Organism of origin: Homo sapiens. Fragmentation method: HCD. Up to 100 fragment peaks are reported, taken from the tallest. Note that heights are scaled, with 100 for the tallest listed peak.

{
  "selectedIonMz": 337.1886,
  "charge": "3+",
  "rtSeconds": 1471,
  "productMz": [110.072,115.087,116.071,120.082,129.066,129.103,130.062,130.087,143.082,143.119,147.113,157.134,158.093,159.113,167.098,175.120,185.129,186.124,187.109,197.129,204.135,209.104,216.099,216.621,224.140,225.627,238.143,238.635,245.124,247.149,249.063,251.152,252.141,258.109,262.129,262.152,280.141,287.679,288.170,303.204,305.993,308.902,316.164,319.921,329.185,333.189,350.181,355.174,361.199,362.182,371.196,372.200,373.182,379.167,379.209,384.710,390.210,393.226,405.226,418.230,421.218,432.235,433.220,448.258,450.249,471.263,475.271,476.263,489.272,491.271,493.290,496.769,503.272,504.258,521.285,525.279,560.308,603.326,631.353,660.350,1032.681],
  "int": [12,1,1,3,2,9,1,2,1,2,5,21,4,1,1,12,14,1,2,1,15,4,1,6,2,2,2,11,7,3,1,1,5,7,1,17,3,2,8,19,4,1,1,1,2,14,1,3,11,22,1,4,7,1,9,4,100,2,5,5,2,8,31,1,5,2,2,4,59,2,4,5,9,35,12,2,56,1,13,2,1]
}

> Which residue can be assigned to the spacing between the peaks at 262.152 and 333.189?
A residue mass of 71.037, that of alanine (A), matches the observed gap of 71.037.

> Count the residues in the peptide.
Number of residues: 10.

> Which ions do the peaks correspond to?
* 175.120 = y1 +R
* 262.152 = y2 +S
* 333.189 = y3 +A
* 167.098 = y3++
* 390.210 = y4 +G
* 631.353 = y7 +AAV
* 384.710 = y8++ +H
* 379.209 = b3 +QLH
* 450.249 = b4 +A
* 225.627 = b4++
* 521.285 = b5 +A
* 418.230 = b9++
* 158.093 = y1-NH3
* 245.124 = y2-NH3
* 316.164 = y3-NH3
* 372.200 = y4-H2O
* 373.182 = y4-NH3
* 471.263 = y5-H2O
* 224.140 = b2-H2O
* 361.199 = b3-H2O
* 362.182 = b3-NH3
* 432.235 = b4-H2O
* 433.220 = b4-NH3
* 216.621 = b4-H2O++
* 503.272 = b5-H2O
* 504.258 = b5-NH3
* 252.141 = b5-H2O++
* 603.326 = b6-NH3
* 660.350 = b7-NH3
* 493.290 = a5
* 115.087 = AA-CO internal
* 129.066 = GA internal
* 143.082 = AA internal
* 209.104 = HA internal
* 216.099 = GAS internal
* 251.152 = LH internal
* 280.141 = HAA internal
* 393.226 = LHAA internal
* 110.072 = Imm-H

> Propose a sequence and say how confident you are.
QLHAAVGASR
Assignment confidence: 0.99
Competing matches: none found

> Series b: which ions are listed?
b3, b4, b5 and b9.

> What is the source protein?
Electron transfer flavoprotein subunit alpha, mitochondrial (ETFA, P13804), residues 240 to 249.

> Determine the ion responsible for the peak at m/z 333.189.
The ion y3 accounts for m/z 333.189: the last 3 residues (ASR), charge 1+.